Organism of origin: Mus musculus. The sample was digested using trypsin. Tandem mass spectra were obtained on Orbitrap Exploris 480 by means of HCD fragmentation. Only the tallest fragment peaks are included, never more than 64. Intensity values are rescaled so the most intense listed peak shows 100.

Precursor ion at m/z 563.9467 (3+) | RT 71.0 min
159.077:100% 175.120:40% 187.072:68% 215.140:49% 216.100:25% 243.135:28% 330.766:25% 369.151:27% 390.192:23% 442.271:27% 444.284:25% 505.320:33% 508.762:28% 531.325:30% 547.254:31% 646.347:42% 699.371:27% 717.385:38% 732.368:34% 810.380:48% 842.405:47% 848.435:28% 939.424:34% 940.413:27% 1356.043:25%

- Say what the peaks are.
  {"215.140": "a2", "842.405": "b7", "646.347": "y6", "175.120": "y1", "717.385": "y7", "531.325": "y5", "848.435": "y8", "243.135": "b2", "699.371": "y7-H2O", "444.284": "y4"}

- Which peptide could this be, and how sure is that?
  IERDAQEMADSLGVR [0.99]

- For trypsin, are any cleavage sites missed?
  No cut occurred after R3, so the count is 1.

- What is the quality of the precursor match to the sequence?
  Referenced to the computed m/z of 563.9457, the error is +1.8 ppm.

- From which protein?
  Eukaryotic translation initiation factor 5B (Eif5b, Q05D44), residues 1037 to 1051.